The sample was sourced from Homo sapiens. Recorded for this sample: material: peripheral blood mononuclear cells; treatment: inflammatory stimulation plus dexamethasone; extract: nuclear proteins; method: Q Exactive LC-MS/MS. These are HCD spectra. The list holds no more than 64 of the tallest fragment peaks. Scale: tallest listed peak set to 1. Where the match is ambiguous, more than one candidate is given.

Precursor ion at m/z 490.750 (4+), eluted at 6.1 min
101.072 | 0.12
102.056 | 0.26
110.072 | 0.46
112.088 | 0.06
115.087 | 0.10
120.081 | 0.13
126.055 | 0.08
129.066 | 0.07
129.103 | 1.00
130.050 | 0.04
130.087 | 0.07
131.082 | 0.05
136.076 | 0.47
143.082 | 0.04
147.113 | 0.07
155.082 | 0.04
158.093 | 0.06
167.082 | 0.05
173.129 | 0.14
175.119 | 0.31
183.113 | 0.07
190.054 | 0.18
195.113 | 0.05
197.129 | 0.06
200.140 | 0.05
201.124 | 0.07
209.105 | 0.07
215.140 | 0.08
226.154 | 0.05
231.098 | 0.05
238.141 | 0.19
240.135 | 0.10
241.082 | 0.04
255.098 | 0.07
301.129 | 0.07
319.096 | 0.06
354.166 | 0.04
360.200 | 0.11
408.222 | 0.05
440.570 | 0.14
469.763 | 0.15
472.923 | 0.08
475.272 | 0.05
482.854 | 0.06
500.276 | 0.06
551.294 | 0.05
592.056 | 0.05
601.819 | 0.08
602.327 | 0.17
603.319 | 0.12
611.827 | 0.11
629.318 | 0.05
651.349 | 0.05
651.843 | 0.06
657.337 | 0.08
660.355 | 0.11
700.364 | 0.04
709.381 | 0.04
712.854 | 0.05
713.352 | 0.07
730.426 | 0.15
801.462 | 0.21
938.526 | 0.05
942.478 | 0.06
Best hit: KEELEQ[Deamidated]TYHAKLENAR, 95%
Chemical formula: C84H134N24O30 | Monoisotopic mass: 1958.9698 Da | Matched intensity: 40% | Neutral mass: 1958.971 Da | Residues whose order the peaks leave open: K1-L4, L12-E13, N14-A15
Annotation: y1 (175.119), y3 (360.200), y5 (602.327), y6 (730.426), y7 (801.462), y8 (938.526), y8++ (469.763), y9++ (551.294), y10++ (601.819), b4 (500.276), b5 (629.318), y1-NH3 (158.093), y11-H2O++ (657.337), b2-H2O (240.135), immonium E (102.056), immonium H (110.072), immonium R-NH3 (112.088), immonium Y (136.076)